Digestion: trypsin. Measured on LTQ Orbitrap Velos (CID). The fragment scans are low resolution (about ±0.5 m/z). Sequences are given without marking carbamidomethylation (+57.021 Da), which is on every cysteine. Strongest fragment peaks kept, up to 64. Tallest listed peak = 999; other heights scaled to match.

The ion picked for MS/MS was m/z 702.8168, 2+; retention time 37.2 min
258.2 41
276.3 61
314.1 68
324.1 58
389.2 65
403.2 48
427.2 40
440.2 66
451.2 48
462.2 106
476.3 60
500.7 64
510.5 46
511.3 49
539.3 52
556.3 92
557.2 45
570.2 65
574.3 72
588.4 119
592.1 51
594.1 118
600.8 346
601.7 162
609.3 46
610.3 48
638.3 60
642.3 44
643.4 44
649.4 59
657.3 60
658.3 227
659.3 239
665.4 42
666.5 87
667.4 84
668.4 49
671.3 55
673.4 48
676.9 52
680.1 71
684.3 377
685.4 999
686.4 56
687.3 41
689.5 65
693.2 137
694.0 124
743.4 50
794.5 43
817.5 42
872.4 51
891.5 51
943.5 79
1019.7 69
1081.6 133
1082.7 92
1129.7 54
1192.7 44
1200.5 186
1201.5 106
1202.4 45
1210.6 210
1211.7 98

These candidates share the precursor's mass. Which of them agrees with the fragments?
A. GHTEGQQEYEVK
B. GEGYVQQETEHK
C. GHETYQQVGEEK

Chosen: C (GHETYQQVGEEK).

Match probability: 0.90
Identified fragments: 276.3 [y2], 462.2 [y4], 689.5 [y6], 817.5 [y7], 1081.6 [y9], 1210.6 [y10], 324.1 [b3], 588.4 [b5], 943.5 [b8], 258.2 [y2-H2O], 671.3 [y6-H2O], 1082.7 [y9 M+1], 1211.7 [y10 M+1]